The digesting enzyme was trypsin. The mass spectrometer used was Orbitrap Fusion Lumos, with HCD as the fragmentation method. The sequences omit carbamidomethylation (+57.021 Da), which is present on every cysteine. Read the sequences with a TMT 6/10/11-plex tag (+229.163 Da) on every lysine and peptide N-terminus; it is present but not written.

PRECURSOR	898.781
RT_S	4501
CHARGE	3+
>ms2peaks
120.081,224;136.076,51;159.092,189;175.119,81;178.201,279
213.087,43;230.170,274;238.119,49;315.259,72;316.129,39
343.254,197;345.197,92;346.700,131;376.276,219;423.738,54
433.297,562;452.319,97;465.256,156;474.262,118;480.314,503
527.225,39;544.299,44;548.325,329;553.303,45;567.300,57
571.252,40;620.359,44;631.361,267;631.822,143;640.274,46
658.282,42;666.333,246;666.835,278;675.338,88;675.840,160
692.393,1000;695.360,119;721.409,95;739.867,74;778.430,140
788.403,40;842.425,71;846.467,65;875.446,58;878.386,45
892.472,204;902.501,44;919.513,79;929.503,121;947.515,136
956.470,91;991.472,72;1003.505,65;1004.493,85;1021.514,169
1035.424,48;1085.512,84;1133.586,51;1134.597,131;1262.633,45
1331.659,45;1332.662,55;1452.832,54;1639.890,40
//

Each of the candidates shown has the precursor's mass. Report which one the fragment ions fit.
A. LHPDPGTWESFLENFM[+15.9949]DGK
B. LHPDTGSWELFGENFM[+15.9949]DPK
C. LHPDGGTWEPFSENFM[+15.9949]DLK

A
Per candidate, the matched b and y ions number 20 for A, 5 for B and 5 for C.

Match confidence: almost certain
Fragment ions:
m/z 120.081: imm F
m/z 159.092: imm W
m/z 213.087: int. PD
m/z 230.170: whole tag
m/z 315.259: a1+
m/z 316.129: int. WE
m/z 343.254: b1+
m/z 346.700: b4++
m/z 376.276: y1+
m/z 423.738: b6++
m/z 433.297: y2+
m/z 452.319: a2+
m/z 465.256: b7-H2O++
m/z 474.262: b7++
m/z 480.314: b2+
m/z 548.325: y3+
m/z 567.300: b8++
m/z 571.252: int. PGTWE
m/z 631.361: y4-CH4SO+
m/z 631.822: b9++
m/z 658.282: int. PGTWES
m/z 666.333: b10-H2O++
m/z 666.835: b10-H2O++ isotope
m/z 675.338: b10++
m/z 692.393: b4+
m/z 695.360: y4+
m/z 739.867: b11-H2O++
m/z 778.430: y5-CH4SO+
m/z 842.425: y5+
m/z 846.467: b6+
m/z 892.472: y6-CH4SO+
m/z 929.503: b7-H2O+
m/z 947.515: b7+
m/z 956.470: y6+
m/z 1021.514: y7-CH4SO+
m/z 1085.512: y7+
m/z 1133.586: b8+
m/z 1134.597: y8-CH4SO+
m/z 1262.633: b9+
m/z 1331.659: b10-H2O+
m/z 1332.662: b10-H2O+ isotope